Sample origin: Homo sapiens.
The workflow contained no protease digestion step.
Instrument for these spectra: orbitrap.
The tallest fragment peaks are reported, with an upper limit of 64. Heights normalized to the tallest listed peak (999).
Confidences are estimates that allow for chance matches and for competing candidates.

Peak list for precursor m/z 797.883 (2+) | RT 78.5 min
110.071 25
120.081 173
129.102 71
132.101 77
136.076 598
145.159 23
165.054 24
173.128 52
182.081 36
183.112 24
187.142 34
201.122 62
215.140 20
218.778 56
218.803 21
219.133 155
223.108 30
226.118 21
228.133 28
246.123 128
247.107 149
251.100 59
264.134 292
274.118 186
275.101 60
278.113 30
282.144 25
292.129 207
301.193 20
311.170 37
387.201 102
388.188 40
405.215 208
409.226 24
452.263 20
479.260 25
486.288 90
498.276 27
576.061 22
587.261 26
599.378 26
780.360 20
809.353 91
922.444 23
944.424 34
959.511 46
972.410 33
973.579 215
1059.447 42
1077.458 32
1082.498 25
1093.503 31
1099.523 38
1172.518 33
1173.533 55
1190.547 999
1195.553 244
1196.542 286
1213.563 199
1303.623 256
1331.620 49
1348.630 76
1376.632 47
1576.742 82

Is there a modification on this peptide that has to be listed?
No, there is none to report.

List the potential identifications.
QYLPYRDYNYSL (confidence 0.99)

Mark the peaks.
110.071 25 ?
120.081 173 ?
129.102 71 ?
132.101 77 y1+
136.076 598 Imm-Y
145.159 23 ?
165.054 24 ?
173.128 52 ?
182.081 36 ?
183.112 24 ?
187.142 34 ?
201.122 62 y2-H2O+
215.140 20 ?
218.778 56 ?
218.803 21 ?
219.133 155 y2+
223.108 30 internal YS-CO
226.118 21 ?
228.133 28 ?
246.123 128 ?
247.107 149 ?
251.100 59 internal YS
264.134 292 a2+
274.118 186 b2-H2O+
275.101 60 b2-NH3+
278.113 30 internal YN
282.144 25 ?
292.129 207 b2+
301.193 20 ?
311.170 37 ?
387.201 102 b3-H2O+
388.188 40 b3-NH3+
405.215 208 b3+
409.226 24 ?
452.263 20 ?
479.260 25 ?
486.288 90 ?
498.276 27 ?
576.061 22 ?
587.261 26 y9-NH3++
599.378 26 ?
780.360 20 ?
809.353 91 internal PYRDYN
922.444 23 ?
944.424 34 ?
959.511 46 ?
972.410 33 ?
973.579 215 ?
1059.447 42 ?
1077.458 32 ?
1082.498 25 b8-NH3+
1093.503 31 y8+
1099.523 38 b8+
1172.518 33 y9-H2O+
1173.533 55 y9-NH3+
1190.547 999 y9+
1195.553 244 b9-H2O+
1196.542 286 b9-NH3+
1213.563 199 b9+
1303.623 256 y10+
1331.620 49 ?
1348.630 76 a10+
1376.632 47 b10+
1576.742 82 ?

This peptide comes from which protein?
3-hydroxy-3-methylglutaryl-coenzyme A reductase (HMGCR, P04035), residues 510 to 521.